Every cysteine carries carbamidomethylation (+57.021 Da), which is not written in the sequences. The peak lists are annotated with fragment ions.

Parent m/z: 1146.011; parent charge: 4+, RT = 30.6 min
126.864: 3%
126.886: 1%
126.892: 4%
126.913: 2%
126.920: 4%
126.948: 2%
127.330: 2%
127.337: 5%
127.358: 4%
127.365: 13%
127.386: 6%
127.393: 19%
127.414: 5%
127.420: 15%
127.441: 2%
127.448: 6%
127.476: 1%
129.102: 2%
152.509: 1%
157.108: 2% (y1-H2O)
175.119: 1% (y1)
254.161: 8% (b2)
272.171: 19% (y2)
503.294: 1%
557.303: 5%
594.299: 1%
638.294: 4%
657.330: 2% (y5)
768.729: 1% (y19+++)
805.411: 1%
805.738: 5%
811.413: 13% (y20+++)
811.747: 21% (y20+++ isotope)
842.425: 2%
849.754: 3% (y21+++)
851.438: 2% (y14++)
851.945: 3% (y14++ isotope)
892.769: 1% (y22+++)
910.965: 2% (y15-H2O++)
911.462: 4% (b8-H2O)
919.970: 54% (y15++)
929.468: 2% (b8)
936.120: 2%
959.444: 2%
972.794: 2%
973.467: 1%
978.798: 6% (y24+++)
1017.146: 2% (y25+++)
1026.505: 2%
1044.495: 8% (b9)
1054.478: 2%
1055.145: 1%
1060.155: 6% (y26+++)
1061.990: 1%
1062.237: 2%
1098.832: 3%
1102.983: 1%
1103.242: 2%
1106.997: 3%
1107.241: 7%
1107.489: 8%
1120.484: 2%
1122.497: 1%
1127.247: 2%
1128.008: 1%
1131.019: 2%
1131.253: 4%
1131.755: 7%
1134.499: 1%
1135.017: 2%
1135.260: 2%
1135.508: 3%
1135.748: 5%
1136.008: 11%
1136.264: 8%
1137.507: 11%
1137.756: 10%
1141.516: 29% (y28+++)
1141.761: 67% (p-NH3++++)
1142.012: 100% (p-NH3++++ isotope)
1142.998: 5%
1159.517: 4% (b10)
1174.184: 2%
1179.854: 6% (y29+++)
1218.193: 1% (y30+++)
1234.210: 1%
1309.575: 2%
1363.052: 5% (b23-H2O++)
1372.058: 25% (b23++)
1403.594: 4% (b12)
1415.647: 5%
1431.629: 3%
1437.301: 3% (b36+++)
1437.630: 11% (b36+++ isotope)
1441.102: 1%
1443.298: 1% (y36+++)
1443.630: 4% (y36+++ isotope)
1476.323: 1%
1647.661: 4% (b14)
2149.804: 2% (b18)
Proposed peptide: RPSHGKHEDDEDEDEEEDQPRPDHPPQRPSRPEQQEPR - 90%
Calculated mass: 4580.0322 Da | Explained intensity: 63% | Cleavages seen: 16 of 37 | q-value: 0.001 | Observed mass: 4580.015 Da | Order taken from the database: R1-P2, S3-E8, E11-D12, P20-D23, P25-E33, Q34-E36

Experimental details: Sample details: organism: Glycine max; material: soybean protein isolate; extract: alkaline extraction, acid precipitation, soluble at pH 7.2, ultrafiltration 3 kDa. Protease for the digest: trypsin. The instrument was Orbitrap Exploris 480, and the fragmentation method was HCD.